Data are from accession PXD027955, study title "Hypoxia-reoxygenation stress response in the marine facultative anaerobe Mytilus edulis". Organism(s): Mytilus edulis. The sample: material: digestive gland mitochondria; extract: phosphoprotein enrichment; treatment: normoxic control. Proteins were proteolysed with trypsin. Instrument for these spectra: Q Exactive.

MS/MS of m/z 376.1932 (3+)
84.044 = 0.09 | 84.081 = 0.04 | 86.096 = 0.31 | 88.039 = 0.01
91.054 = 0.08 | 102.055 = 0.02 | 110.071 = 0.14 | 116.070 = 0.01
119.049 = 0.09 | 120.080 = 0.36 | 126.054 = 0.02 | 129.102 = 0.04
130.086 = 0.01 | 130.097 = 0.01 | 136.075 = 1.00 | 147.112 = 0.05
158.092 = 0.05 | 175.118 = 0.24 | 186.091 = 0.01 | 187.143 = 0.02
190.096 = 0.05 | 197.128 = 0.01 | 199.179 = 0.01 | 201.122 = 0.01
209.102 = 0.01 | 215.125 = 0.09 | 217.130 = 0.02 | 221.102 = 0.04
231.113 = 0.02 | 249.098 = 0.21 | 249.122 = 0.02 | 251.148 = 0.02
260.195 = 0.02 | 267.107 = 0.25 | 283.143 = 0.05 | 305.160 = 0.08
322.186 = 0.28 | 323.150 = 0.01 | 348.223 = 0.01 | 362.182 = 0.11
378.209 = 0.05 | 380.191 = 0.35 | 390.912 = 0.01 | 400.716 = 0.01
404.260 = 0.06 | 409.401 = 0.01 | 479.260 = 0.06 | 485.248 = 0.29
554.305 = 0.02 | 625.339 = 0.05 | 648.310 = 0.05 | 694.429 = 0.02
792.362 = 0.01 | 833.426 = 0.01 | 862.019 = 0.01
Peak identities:
y1 175.12
y2 322.19
y3 485.25
y4 648.31
b2 267.11
b3 380.19
b4 479.26
y1-NH3 158.09
y2-NH3 305.16
b2-H2O 249.10
b3-H2O 362.18
a1 102.06
int HI 251.15
imm E-H2O 84.04
imm L/I 86.10
imm H 110.07
imm F 120.08
imm Y 136.08
Proposed peptide: EHIVYYFR (99%)
Calculated mass: 1125.5607 Da | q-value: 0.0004 | Precursor neutral mass: 1125.558 Da | Order not shown by the fragments: E1-H2